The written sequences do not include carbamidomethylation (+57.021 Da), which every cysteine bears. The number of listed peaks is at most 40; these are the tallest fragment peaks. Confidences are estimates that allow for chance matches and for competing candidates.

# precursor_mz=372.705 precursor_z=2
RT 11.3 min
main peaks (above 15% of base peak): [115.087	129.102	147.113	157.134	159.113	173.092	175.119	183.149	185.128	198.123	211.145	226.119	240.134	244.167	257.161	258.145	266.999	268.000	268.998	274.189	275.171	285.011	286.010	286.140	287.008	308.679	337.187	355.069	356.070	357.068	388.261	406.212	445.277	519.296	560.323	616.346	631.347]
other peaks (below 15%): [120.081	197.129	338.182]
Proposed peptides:
#1 GAPLMQK, probability 99%
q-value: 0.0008 | Measured neutral mass: 743.395 Da | Residues the ladder does not order: G1-A2
Ions assigned: 129.102 y1-H2O, 147.113 y1, 198.123 a3, 226.119 b3, 257.161 y2-H2O, 258.145 y2-NH3, 275.171 y2, 308.679 y5^2+, 406.212 y3, 519.296 y4, 616.346 y5

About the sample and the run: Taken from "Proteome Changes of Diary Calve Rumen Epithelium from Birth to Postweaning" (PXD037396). Source organism: Bos taurus. The enzyme used for digestion was trypsin. Instrument: Q Exactive HF, HCD.